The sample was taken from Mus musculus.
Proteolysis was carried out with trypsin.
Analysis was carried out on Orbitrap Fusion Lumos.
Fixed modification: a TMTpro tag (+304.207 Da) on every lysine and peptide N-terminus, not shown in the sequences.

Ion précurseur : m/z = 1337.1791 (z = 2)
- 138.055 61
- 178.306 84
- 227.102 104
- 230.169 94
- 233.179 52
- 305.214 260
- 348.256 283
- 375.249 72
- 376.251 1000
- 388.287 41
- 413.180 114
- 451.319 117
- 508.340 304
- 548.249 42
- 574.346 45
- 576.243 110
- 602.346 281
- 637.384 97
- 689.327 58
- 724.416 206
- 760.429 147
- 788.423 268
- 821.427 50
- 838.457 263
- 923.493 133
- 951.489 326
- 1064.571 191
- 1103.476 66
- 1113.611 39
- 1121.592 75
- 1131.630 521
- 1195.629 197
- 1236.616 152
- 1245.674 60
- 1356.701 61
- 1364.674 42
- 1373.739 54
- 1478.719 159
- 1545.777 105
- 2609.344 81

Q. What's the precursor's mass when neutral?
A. 2672.344 Da = 2 × (m/z − 1.00728).

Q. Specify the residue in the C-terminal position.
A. Lysine, K.

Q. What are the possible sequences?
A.
#1 APEWYIGDQNPM(ox)LNSEGK (almost certain)

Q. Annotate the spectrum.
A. 376.25 = b1, 1131.63 = y8-CH4SO, 951.49 = b5, 508.34 = y2, 348.26 = a1, 602.35 = b3, 788.42 = b4, 838.46 = y5, 305.21 = intact tag, 724.42 = y4, 1195.63 = y8, 1064.57 = b6, 1478.72 = b10, 1236.62 = b8, 760.43 = a4, 923.49 = a5, 451.32 = y1, 413.18 = internal PEW, 576.24 = internal PEWY, 1545.78 = y12-CH4SO, 227.10 = internal PE, 637.38 = y3, 1121.59 = b7, 1245.67 = y9-CH4SO, 689.33 = internal PEWYI, 1373.74 = y10-CH4SO, 821.43 = y5-NH3, 574.35 = a3, 1364.67 = b9

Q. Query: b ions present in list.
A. b1, b3, b4, b5, b6, b7, b8, b9 and b10.

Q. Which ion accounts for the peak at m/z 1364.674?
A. The identity of the m/z 1364.674 peak is b9: the first 9 residues (APEWYIGDQ), charge 1+.

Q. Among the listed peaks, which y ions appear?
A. y1, y2, y3, y4, y5 and y8.

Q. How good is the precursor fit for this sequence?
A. A theoretical m/z of 1337.1774 puts the error at +1.3 ppm.